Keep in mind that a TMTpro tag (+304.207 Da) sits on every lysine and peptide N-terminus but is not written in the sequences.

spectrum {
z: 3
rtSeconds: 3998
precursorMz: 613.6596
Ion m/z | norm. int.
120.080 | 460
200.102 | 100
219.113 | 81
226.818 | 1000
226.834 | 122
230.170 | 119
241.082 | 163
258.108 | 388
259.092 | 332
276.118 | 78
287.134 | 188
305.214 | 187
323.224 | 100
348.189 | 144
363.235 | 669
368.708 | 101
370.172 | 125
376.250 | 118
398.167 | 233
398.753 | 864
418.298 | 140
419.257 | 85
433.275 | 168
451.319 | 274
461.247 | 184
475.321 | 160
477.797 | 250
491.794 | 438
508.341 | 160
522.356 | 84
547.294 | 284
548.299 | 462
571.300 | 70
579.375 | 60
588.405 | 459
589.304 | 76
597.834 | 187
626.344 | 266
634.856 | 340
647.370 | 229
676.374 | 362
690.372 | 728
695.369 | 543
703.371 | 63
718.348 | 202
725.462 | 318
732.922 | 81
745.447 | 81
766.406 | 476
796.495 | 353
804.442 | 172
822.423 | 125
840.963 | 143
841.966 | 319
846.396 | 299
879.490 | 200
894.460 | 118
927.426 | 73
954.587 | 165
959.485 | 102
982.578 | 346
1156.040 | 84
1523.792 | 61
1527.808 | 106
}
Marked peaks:
* 276.118 = y2+
* 376.250 = b1+
* 475.321 = b2+
* 588.405 = b3+
* 725.462 = b4+
* 363.235 = b4++
* 796.495 = b5+
* 398.753 = b5++
* 982.578 = b6+
* 491.794 = b6++
* 597.834 = b8++
* 626.344 = b9++
* 690.372 = b10++
* 258.108 = y2-H2O+
* 259.092 = y2-NH3+
* 954.587 = a6+
* 398.167 = PDGQ internal
* 305.214 = intact tag
Peptide call: AVIHAWPDGQIAQE
Certainty: confident
Other candidates: none in contention
Mods: only the fixed ones | Chemical formula: C77[13C]7H128N20[15N]2O24 | Monoisotopic mass: 1837.9647 Da | Explained intensity: 41% | Bonds covered: 10 of 13 | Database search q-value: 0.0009 | Observed mass: 1837.957 Da | Residues whose order the peaks leave open: P7-D8, I11-A12, Q13-E14
Another precursor seems to contribute: QFDALLQEQSAQR (3+, m/z 613.33): y4+ 461.247, y5+ 589.304, b3+ 695.369, y6+ 718.348, b4+ 766.406, b5+ 879.490, y8+ 959.485

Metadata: Enzyme used for proteolysis: trypsin. For these measurements the instrument was Orbitrap Fusion Lumos.